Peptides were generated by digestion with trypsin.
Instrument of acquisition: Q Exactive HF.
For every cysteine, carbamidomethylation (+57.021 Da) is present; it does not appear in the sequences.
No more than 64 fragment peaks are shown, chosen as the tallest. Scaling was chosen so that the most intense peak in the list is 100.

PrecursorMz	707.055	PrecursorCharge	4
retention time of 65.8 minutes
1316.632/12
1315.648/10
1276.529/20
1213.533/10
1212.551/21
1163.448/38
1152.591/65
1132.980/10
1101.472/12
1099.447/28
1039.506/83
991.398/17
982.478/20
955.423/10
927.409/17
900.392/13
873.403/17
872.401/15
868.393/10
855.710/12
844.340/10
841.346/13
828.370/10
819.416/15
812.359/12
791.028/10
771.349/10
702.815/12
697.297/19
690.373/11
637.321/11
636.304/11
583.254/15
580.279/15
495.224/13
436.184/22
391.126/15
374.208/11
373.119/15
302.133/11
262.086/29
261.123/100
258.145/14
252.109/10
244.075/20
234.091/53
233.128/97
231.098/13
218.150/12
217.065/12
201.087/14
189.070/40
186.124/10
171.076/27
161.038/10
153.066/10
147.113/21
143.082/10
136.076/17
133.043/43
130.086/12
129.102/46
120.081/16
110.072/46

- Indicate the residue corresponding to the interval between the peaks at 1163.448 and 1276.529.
  The gap amounts to 113.081; the matching residue is leucine or isoleucine (L/I) at residue mass 113.084.

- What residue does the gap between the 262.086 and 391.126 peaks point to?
  The residue matching the gap of 129.040 is glutamate (E), residue mass 129.043.

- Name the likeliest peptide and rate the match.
  - CTEAVDNHVEEHKLGDFM[Oxidation]NFCEK | 0.99

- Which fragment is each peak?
  H immonium = 110.072 | F immonium = 120.081 | y1-H2O = 129.102 | y1-NH3 = 130.086 | a1 = 133.043 | y1 = 147.113 | a2 = 234.091 | b2-H2O = 244.075 | y2-H2O = 258.145 | b2 = 262.086 | internal TEA = 302.133 | b3-H2O = 373.119 | b3 = 391.126 | y3 = 436.184 | y4 = 583.254 | y5 = 697.297 | y11^2 = 702.815 | y12^2 = 771.349 | y20^3 = 812.359 | y6 = 844.340 | y14-CH4SO^2 = 868.393 | y14^2 = 900.392 | y7 = 991.398 | y9-CH4SO = 1099.447 | y18^2 = 1132.980 | y9 = 1163.448 | y10 = 1276.529

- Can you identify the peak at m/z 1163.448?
  The peak at m/z 1163.448 belongs to y9, i.e. the last 9 residues (GDFMNFCEK), charge 1+.